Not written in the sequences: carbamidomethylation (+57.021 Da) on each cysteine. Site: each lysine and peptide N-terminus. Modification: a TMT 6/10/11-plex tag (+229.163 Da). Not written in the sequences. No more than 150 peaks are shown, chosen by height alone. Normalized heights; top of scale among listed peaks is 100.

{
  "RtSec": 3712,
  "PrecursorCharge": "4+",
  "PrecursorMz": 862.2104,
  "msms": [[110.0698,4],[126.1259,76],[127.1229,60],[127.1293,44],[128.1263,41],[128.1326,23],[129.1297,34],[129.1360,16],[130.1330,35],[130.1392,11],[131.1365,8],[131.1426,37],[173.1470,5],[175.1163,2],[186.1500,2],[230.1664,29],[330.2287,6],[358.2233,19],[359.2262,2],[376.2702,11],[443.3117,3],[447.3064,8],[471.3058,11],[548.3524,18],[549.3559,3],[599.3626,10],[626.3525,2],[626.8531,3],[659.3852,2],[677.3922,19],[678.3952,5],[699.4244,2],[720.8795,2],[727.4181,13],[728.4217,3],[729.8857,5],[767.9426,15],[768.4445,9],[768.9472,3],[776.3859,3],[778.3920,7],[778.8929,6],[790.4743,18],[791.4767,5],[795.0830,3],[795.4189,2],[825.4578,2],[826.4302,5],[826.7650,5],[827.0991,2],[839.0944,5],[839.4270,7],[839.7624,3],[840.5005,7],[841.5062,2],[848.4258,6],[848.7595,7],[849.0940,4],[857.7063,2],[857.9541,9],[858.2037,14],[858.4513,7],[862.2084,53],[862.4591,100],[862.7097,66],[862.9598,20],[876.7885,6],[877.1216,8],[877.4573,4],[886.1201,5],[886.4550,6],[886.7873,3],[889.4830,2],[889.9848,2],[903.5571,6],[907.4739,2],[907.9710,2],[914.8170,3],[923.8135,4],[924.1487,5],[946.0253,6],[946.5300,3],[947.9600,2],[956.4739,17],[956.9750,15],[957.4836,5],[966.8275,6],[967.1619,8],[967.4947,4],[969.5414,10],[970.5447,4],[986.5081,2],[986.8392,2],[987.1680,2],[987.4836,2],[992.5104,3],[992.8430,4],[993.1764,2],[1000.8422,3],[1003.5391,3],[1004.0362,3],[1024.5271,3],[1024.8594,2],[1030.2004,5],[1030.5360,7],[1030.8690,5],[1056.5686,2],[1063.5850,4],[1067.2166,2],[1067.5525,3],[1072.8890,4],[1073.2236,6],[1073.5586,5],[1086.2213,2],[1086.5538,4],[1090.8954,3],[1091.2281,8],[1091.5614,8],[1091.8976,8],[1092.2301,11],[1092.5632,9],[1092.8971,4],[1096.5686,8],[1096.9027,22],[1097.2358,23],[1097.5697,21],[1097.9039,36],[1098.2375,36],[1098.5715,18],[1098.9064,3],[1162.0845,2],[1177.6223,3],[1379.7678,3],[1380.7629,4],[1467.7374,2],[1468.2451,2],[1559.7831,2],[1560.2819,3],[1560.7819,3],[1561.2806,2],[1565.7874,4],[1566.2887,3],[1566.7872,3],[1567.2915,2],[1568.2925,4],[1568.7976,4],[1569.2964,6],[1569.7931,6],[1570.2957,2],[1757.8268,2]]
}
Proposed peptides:
* QIQQLESNNRDLQDKNCLLETAK (confidence 0.99)
Elemental formula: C137[13C]12H252N39[15N]3O48S
Monoisotopic mass: 3444.8604 Da
Mass error: -13.9 ppm
Explained intensity: 74%
Bond coverage: 20 of 22
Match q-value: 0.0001
Protein's organism: Mus musculus
Order not fixed by the main ion series: N8-R10
Fragment matches: 126.1259: tag reporter | 127.1229: tag reporter | 127.1293: tag reporter | 128.1263: tag reporter | 128.1326: tag reporter | 129.1297: tag reporter | 129.1360: tag reporter | 130.1330: tag reporter | 130.1392: tag reporter | 131.1365: tag reporter | 131.1426: tag reporter | 230.1664: tag ion | 330.2287: a1 | 358.2233: b1 | 359.2262: b1 isotope | 376.2702: y1 | 443.3117: a2 | 447.3064: y2 | 471.3058: b2 | 548.3524: y3 | 549.3559: y3 isotope | 599.3626: b3 | 659.3852: y4-H2O | 677.3922: y4 | 678.3952: y4 isotope | 699.4244: a4 | 720.8795: b10++ | 727.4181: b4 | 728.4217: b4 isotope | 767.9426: y9++ | 768.4445: y9++ isotope | 768.9472: y9++ 2nd isotope | 778.3920: b11++ | 778.8929: b11++ isotope | 790.4743: y5 | 791.4767: y5 isotope | 795.0830: b16+++ | 795.4189: b16+++ isotope | 825.4578: y10++ | 826.4302: y17+++ | 826.7650: y17+++ isotope | 827.0991: y17+++ 2nd isotope | 840.5005: b5 | 841.5062: b5 isotope | 848.4258: b17+++ | 848.7595: b17+++ isotope | 849.0940: b17+++ 2nd isotope | 857.7063: parent-H2O++++ | 857.9541: parent-NH3++++ | 858.2037: parent-NH3++++ isotope | 858.4513: parent-NH3++++ 2nd isotope | 862.2084: parent++++ | 862.4591: parent++++ isotope | 862.7097: parent++++ 2nd isotope | 862.9598: parent++++ 3rd isotope | 886.1201: b18+++ | 886.4550: b18+++ isotope | 886.7873: b18+++ 2nd isotope | 889.4830: y11++ | 889.9848: y11++ isotope | 903.5571: y6 | 923.8135: b19+++ | 924.1487: b19+++ isotope | 946.0253: y12++ | 946.5300: y12++ isotope | 947.9600: b14-NH3++ | 956.4739: b14++ | 956.9750: b14++ isotope | 957.4836: b14++ 2nd isotope | 966.8275: b20+++ | 967.1619: b20+++ isotope | 967.4947: b20+++ 2nd isotope | 969.5414: b6 | 970.5447: b6 isotope | 992.5104: y21+++ | 992.8430: y21+++ isotope | 993.1764: y21+++ 2nd isotope | 1003.5391: y13++ | 1004.0362: y13++ isotope | 1030.2004: y22+++ | 1030.5360: y22+++ isotope | 1030.8690: y22+++ 2nd isotope | 1056.5686: b7 | 1063.5850: y7 | 1177.6223: y8

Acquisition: The specimen is from Mus musculus. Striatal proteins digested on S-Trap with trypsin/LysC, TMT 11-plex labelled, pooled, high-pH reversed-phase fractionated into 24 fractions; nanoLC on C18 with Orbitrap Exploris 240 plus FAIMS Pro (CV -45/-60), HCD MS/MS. Sample details: run type: fraction series; material: striatum; mixed conditions: vehicle + L-dopa and sitagliptin + L-dopa; fraction: fraction 01. Digestion: trypsin. Spectra were acquired by HCD fragmentation; the instrument was Orbitrap Exploris 240.